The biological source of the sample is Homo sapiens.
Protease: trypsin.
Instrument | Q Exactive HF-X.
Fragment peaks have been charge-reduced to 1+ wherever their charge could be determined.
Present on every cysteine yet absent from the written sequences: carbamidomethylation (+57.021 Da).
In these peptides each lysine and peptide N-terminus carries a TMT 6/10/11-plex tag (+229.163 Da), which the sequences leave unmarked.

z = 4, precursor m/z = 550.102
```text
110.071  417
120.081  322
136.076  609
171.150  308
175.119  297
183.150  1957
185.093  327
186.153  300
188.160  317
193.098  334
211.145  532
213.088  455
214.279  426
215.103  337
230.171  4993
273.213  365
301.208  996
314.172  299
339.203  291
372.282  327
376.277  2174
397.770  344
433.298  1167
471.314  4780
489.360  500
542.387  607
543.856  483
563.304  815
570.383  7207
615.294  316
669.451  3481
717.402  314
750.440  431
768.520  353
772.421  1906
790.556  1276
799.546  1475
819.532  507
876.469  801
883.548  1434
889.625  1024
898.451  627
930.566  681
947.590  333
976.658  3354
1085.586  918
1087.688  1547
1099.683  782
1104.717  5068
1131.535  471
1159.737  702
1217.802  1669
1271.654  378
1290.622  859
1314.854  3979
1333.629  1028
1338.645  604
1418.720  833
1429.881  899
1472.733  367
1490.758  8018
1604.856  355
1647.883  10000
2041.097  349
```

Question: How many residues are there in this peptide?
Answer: 15 residues in total.

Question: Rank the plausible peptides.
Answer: AVAVVVDPIQSVKGK
Match confidence: 99%

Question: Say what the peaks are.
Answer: [(376.277, "y1"), (433.298, "y2"), (790.556, "y3"), (889.625, "y4"), (976.658, "y5"), (1104.717, "y6"), (1217.802, "y7"), (1314.854, "y8"), (1429.881, "y9"), (301.208, "b1"), (471.314, "b3"), (570.383, "b4"), (669.451, "b5"), (768.520, "b6"), (883.548, "b7"), (1087.688, "y6-NH3"), (543.856, "y6-H2O^2+"), (273.213, "a1"), (372.282, "a2"), (542.387, "a4"), (183.150, "int. PI-CO"), (185.093, "int. DP-CO"), (211.145, "int. PI"), (213.088, "int. DP"), (215.103, "int. VD"), (314.172, "int. VVD"), (339.203, "int. PIQ"), (230.171, "cleaved tag")]

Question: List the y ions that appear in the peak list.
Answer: y1, y2, y3, y4, y5, y6, y7, y8 and y9.

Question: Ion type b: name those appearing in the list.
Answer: b1, b3, b4, b5, b6 and b7.

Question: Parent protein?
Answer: 26S proteasome non-ATPase regulatory subunit 14 (PSMD14, O00487), residues 140 to 154.

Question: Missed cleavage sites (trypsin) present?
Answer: Yes; the enzyme missed 1, after K13.